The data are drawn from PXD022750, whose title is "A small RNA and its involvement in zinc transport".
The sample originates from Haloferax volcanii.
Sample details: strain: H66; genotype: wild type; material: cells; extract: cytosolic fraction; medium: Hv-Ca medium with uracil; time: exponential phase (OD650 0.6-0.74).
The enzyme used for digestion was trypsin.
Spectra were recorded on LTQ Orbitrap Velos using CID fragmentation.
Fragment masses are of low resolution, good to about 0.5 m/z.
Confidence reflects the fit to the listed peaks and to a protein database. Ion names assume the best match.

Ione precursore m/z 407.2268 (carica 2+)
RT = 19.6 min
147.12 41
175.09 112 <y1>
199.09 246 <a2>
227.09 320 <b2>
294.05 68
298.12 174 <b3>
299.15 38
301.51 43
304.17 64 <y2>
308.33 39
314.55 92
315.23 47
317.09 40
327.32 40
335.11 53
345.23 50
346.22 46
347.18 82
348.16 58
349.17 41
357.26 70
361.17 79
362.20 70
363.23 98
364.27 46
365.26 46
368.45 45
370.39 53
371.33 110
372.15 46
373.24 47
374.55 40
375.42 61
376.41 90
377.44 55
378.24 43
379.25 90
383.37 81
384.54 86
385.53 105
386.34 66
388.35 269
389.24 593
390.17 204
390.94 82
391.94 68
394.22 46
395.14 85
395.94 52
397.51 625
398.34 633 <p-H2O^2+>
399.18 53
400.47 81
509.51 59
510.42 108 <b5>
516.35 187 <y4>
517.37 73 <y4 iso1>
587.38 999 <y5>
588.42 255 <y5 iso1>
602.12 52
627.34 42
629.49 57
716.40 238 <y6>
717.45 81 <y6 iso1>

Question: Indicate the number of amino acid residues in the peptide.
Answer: Residue count: 7.

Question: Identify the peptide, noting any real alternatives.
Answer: PEALVER
Conf.: almost certain

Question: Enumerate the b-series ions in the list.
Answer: b2, b3 and b5.

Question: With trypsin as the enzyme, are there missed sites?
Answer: No.

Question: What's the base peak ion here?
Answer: At m/z 587.38: y5, corresponding to the last 5 residues (ALVER), charge 1+.